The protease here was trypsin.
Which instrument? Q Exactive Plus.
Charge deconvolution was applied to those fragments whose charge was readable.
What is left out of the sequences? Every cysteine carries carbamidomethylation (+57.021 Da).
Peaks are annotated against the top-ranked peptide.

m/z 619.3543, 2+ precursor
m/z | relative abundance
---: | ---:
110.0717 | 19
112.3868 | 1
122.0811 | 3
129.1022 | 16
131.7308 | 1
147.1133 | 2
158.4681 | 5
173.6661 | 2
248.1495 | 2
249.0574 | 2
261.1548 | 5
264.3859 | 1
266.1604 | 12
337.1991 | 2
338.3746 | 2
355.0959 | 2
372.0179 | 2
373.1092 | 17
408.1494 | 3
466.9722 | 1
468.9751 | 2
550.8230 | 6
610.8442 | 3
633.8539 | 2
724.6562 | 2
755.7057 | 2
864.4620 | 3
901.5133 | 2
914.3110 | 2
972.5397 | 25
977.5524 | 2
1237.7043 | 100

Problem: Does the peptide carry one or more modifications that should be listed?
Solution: Modifications to report: none.

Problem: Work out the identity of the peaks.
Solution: 110.0717 [Imm-H], 129.1022 [y1-H2O], 147.1133 [y1], 248.1495 [b2-H2O], 261.1548 [y2], 266.1604 [b2], 337.1991 [b3], 550.8230 [y10^2+], 610.8442 [prec-NH3^2+], 864.4620 [b8], 901.5133 [y8], 972.5397 [y9], 977.5524 [b9], 1237.7043 [prec]

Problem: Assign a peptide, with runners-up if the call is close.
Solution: HKANLTAQINK
Assignment confidence: 99%

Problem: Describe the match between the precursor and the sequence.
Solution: From the calculated m/z, 619.3542, an error of +0.1 ppm follows.